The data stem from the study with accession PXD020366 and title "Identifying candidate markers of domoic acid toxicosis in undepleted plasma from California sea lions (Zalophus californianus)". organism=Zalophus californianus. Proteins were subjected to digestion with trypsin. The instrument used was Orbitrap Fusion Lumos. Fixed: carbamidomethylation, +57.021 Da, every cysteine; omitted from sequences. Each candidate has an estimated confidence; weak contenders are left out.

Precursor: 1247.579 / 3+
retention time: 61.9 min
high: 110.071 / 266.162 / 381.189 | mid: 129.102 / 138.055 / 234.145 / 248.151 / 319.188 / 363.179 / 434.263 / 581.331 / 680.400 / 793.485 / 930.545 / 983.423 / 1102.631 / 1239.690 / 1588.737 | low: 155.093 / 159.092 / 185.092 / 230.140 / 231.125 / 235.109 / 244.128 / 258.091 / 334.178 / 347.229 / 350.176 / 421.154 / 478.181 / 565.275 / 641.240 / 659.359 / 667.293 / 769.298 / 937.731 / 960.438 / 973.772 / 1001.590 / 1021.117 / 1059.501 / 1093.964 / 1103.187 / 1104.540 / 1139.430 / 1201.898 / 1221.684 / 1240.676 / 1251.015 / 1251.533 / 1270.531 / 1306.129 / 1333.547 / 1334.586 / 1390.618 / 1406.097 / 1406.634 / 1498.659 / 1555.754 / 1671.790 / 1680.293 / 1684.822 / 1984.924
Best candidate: HKDPSPCYGYQWLSAEHEEADHTAHLVFSLSK via the M+1 peak
ID confidence: 85%
Other candidates: anything else (confidence 15%)
Modified residues: only the fixed ones
Formula: C167H239N45O52S
Bonds covered: 14 of 31
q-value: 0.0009
Source protein: Alpha-2-macroglobulin (LOC113922167, A0A6J2D0A8)
Species: Zalophus californianus
Residues whose order the peaks leave open: H1-K2, P4-S5, P6-Q11, W12-D21, S31-K32
Fragment assignments:
imm(H)	110.071
y1-H2O	129.102
imm(W)	159.092
internal-PS	185.092
y2	234.145
internal-FS	235.109
internal-KD	244.128
b2-H2O	248.151
internal-PC	258.091
b2	266.162
internal-VFS	334.178
y3	347.229
b3-H2O	363.179
b3	381.189
internal-PCY	421.154
y4	434.263
internal-PCYG	478.181
b5	565.275
y5	581.331
internal-PCYGY	641.240
b11^2	667.293
y6	680.400
internal-PCYGYQ	769.298
y7	793.485
y8	930.545
y9	1001.590
y10	1102.631
y11-H2O	1221.684
y11	1239.690
y29^2	1680.293